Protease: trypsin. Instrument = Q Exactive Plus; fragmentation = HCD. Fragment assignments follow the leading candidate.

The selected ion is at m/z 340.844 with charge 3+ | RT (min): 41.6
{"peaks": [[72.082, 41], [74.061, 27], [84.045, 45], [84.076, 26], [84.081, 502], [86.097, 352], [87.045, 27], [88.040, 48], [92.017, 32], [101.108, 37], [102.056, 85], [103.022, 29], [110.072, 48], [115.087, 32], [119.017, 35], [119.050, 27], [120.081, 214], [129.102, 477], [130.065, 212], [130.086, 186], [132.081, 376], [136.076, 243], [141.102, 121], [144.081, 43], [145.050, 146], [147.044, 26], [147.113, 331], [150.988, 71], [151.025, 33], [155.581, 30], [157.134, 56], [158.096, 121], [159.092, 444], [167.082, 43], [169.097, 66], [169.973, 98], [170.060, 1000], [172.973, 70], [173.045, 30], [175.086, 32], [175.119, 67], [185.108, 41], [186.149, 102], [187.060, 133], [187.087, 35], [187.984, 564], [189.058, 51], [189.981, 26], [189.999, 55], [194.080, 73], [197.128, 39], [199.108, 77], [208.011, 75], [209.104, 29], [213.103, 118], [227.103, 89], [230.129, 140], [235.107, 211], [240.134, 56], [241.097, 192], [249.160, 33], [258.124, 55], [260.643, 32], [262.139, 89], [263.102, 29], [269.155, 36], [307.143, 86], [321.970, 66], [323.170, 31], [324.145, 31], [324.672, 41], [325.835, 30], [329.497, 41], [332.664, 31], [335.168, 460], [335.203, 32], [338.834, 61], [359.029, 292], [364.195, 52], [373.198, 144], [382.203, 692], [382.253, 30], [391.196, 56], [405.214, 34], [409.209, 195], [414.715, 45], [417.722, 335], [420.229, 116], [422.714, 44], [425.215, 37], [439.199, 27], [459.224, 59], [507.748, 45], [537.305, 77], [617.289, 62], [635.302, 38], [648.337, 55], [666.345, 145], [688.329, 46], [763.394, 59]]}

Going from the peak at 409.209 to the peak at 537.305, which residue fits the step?
The step is 128.096; lysine (K) has residue mass 128.095 and matches it.

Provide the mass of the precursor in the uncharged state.
The m/z less the proton mass (1.00728), all multiplied by 3, is 1019.510 Da.

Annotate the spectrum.
- 74.061: y1++
- 84.045: imm E-H2O
- 84.081: imm K-NH3
- 88.040: imm D
- 101.108: imm K
- 102.056: imm E
- 120.081: imm F
- 129.102: y1-H2O
- 130.086: y1-NH3
- 147.113: y1
- 159.092: imm W
- 230.129: a2
- 258.124: b2
- 260.643: y4-NH3++
- 262.139: y2
- 269.155: y4++
- 324.672: y5-H2O++
- 335.168: prec-NH3+++
- 373.198: y6-H2O++
- 382.203: y6++
- 391.196: y3-H2O
- 405.214: int(EKF)
- 409.209: y3
- 417.722: y7++
- 537.305: y4
- 617.289: int(PEKFD)
- 648.337: y5-H2O
- 666.345: y5
- 763.394: y6

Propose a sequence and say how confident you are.
WAPEKFDK (99%)